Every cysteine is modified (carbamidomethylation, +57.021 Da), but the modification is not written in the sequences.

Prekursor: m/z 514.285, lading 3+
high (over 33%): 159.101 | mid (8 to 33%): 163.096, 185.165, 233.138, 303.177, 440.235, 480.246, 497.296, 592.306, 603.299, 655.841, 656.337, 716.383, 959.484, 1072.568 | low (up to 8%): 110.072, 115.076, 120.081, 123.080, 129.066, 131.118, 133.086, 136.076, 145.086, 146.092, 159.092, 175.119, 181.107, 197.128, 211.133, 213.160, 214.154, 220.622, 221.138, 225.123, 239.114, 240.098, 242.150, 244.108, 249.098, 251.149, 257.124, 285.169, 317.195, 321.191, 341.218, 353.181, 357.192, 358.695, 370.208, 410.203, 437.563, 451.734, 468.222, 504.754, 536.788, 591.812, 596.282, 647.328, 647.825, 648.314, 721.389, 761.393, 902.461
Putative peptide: VLQQLGWLYHQR
Match confidence: secure, 99%
Molecular formula: C72H109N21O17 | Intensity explained: 49% | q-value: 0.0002 | Neutral mass: 1539.833 Da | Residues whose order the peaks leave open: none
Peak identities: a2 185.165; y4 603.299; y10-17^2 656.337; y7 959.484; y5 716.383; y3 440.235; y7^2 480.246; y9-17^2 592.306; y8 1072.568; y2 303.177; b2 213.160; Imm-W 159.092; y8^2 536.788; internal LQ 242.150; y1 175.119; internal GW 244.108; internal QQ 257.124; y6 902.461; y2-18 285.169; internal LQQ 370.208; y5^2 358.695; y6^2 451.734; internal LQ-28 214.154; Imm-Y 136.076; internal LGW 357.192; y11^2 721.389; y3^2 220.622; Imm-H 110.072; b3 341.218

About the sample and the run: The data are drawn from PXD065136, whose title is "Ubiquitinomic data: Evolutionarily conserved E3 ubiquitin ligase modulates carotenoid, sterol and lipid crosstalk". The sample material stems from Phaffia rhodozyma. Conditions of this sample: strain: CBS 6938; genotype: wild type; material: cells; time: 12 h culture; extract: K-ε-GG ubiquitin remnant peptide enrichment. Enzyme used for proteolysis: trypsin. Instrument = Q Exactive HF-X; fragmentation = HCD.